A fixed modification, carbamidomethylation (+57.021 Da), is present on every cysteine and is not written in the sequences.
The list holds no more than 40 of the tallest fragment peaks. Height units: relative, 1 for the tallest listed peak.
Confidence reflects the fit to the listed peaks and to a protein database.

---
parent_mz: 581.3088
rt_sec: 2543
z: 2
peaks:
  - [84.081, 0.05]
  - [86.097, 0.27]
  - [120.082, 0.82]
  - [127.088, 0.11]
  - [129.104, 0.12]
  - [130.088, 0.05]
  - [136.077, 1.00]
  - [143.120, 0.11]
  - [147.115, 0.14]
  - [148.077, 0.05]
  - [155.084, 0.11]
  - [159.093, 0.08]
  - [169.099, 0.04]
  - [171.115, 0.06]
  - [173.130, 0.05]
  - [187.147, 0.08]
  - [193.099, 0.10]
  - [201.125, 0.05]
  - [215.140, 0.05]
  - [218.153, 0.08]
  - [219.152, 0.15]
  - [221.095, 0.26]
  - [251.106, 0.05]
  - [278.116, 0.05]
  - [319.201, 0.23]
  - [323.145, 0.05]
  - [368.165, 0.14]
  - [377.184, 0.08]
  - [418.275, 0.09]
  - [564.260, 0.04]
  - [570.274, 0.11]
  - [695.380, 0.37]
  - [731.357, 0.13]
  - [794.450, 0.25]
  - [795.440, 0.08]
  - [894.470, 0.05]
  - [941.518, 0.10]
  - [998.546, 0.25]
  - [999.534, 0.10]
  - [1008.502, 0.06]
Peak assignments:
147.115 y1 +K
218.153 y2 +A
319.201 y3 +T
418.275 y4 +V
695.380 y6 +NY
794.450 y7 +V
941.518 y8 +F
998.546 y9 +G
221.095 b2 +YG
368.165 b3 +F
129.104 y1-18
130.088 y1-17
201.125 y2-17
193.099 a2
278.116 NY internal
377.184 VNY internal
84.081 immonium K-17
120.082 immonium F
136.077 immonium Y
Peptide call: YGFVNYVTAK (confident)
Molecular formula: C56H80N12O15
Precursor mass error: +14.1 ppm
Explained intensity: 70%
Bond coverage: 8 of 9
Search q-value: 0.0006
Measured neutral mass: 1160.603 Da

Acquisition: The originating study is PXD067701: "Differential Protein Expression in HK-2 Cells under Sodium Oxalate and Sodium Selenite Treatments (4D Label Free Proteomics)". The origin of the sample is Homo sapiens. Sample conditions: strain: HK-2; material: cells. The digest was prepared with trypsin. Peptides were fragmented with HCD and the spectra were recorded on Q Exactive.